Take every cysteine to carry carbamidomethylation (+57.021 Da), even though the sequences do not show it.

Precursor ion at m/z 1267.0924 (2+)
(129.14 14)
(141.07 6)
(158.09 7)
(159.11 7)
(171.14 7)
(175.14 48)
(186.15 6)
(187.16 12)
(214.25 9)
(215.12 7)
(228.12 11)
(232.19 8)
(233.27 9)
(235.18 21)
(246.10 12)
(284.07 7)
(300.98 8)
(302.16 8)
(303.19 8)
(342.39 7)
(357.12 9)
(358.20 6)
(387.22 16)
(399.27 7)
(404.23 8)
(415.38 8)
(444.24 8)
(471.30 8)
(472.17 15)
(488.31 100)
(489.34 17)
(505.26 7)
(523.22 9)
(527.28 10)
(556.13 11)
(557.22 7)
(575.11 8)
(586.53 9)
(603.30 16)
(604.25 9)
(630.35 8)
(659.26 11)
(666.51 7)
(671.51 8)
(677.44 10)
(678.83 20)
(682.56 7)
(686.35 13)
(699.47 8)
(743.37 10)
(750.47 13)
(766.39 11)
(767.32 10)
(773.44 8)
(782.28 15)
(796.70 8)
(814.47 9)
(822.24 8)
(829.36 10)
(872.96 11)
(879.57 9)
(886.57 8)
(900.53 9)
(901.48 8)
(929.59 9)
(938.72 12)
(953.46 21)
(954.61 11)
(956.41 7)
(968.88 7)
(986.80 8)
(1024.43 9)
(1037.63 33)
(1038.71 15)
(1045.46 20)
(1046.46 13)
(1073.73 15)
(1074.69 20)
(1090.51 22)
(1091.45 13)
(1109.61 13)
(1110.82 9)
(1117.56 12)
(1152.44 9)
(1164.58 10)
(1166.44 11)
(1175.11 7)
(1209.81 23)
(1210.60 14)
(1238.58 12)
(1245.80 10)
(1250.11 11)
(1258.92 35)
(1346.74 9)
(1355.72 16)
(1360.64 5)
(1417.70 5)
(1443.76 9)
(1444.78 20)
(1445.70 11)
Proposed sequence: SVAETMGNYHPHGDASIYDTLVR
Posterior probability: 0.99
Molecular formula: C109H165N31O37S; Monoisotopic mass: 2532.1703 Da; Precursor error: -0.0 ppm; Matched intensity: 31%; Bond coverage: 10 of 22; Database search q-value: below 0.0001; Residues whose order the peaks leave open: S1-V2, A3-G7, N8-Y9, H12-D14, A15-S16, D19-V22
Explained peaks: y1-NH3+ at 158.09 | a2+ at 159.11 | y1+ at 175.14 | b2+ at 187.16 | b4+ or y3+ at 387.22 | y4-NH3+ at 471.30 | y4+ or b5+ at 488.31 | y5+ at 603.30 | y6+ at 766.39 | b8-NH3+ at 773.44 | y7+ at 879.57 | y16++ at 929.59 | b9+ at 953.46 | b9+ isotope at 954.61 | y9+ at 1037.63 | y9+ isotope at 1038.71 | b10+ at 1090.51 | b10+ isotope at 1091.45 | y12+ at 1346.74 | y13+ at 1443.76

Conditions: The sample derives from Mycolicibacterium smegmatis. Sample details: material: whole cells; medium: Middlebrook 7H9; time: mid-exponential phase (OD600 0.8); genotype: wild type. Protease: trypsin. Instrument = Orbitrap Fusion. Fragment tolerance: 0.5 m/z.